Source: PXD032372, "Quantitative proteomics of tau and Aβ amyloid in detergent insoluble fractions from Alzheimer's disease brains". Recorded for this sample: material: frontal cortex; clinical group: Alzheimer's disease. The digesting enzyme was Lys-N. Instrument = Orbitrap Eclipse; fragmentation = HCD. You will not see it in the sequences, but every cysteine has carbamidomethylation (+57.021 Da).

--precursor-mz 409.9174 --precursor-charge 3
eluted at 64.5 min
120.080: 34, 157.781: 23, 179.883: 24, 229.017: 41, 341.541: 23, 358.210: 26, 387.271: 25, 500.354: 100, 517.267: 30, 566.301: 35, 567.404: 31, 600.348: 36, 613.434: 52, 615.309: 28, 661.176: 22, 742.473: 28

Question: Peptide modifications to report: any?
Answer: No modifications to list.

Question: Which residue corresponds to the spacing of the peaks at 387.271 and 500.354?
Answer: Gap: 113.083 | Match: leucine or isoleucine (L/I) | Residue mass: 113.084

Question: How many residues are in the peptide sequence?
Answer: Residue count: 11.

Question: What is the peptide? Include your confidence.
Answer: KTGAQELLRVL
Probability correct: 99%

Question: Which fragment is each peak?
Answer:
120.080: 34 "unknown", 157.781: 23 "unknown", 179.883: 24 "unknown", 229.017: 41 "unknown", 341.541: 23 "unknown", 358.210: 26 "b4", 387.271: 25 "y3", 500.354: 100 "y4", 517.267: 30 "unknown", 566.301: 35 "unknown", 567.404: 31 "unknown", 600.348: 36 "unknown", 613.434: 52 "y5", 615.309: 28 "b6", 661.176: 22 "unknown", 742.473: 28 "y6"

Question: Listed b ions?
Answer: b4 and b6.

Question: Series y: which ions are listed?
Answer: y3, y4, y5 and y6.